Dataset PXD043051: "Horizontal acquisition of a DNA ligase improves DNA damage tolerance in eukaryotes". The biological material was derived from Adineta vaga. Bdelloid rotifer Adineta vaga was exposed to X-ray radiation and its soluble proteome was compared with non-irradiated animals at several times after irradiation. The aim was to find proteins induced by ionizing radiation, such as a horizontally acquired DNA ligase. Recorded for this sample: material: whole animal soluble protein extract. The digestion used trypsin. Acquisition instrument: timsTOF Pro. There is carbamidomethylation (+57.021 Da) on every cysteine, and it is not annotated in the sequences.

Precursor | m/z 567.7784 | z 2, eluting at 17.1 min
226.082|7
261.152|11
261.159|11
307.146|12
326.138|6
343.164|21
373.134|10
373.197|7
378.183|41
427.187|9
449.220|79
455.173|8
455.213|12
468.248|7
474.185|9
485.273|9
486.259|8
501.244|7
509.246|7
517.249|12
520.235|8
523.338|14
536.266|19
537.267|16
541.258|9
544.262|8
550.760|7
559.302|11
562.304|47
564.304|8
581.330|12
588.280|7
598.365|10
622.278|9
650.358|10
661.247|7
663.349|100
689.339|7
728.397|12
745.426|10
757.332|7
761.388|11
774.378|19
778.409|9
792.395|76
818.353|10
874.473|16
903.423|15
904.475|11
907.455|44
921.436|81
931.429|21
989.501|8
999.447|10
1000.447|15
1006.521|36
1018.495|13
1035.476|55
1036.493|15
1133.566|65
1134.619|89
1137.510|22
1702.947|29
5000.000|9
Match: VNEETIAACK (high, 99%)
Chemical formula: C46H79N13O18S
Calculated mass: 1133.5387 Da
Mass error: +3.1 ppm
Bond coverage: 8 of 9
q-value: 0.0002
Precursor neutral mass: 1133.542 Da
Assigned peaks: 307.146 y(2), 378.183 y(3), 449.220 y(4), 562.304 y(5), 663.349 y(6), 792.395 y(7), 921.436 y(8), 1035.476 y(9), 343.164 b(3), 774.378 y(7)-H2O, 903.423 y(8)-H2O, 509.246 y(9)-H2O²⁺, 326.138 b(3)-NH3, 455.173 b(4)-NH3, 474.185 int(NEET)
Looks chimeric with: KVEQLFENK (2+, m/z 567.81): 261.159 y(2), 485.273 b(4), 537.267 y(4), 650.358 y(5), 745.426 b(6), 778.409 y(6), 874.473 b(7), 907.455 y(7), 1006.521 y(8)